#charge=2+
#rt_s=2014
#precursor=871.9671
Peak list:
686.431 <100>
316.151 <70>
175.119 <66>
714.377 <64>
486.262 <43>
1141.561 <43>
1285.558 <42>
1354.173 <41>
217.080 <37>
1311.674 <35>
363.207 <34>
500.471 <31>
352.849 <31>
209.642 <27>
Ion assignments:
175.119 → y1
217.080 → b2
316.151 → b3
486.262 → b5
686.431 → y5
714.377 → b7
1311.674 → y11-NH3
Peptide call: SEVVAVEVEDLEIRR 0.90
PTMs: none | Chemical formula: C74H127N21O27 | Theoretical neutral mass: 1741.9210 Da | Error: -0.8 ppm | Matched intensity: 63% | Bonds covered: 6 of 14 | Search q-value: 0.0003 | Source protein: Sulfate/thiosulfate import ATP-binding protein CysA (cysA1, A0A0D8FWU0) | Residues: 2-16 | Organism: Ferrimicrobium acidiphilum | Order taken from the database: S1-E2, V4-A5, V6-E7, V8-D10, L11-R14

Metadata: The sample was obtained from Ferrimicrobium acidiphilum DSM 19497. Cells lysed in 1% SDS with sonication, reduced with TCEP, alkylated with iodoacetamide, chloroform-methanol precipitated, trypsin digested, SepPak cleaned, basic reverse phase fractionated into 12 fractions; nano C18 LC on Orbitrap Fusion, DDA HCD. Sample conditions: strain: DSM 19497; material: cells. Cleavage enzyme: trypsin. For these measurements the instrument was Orbitrap Fusion and fragmentation was done by HCD.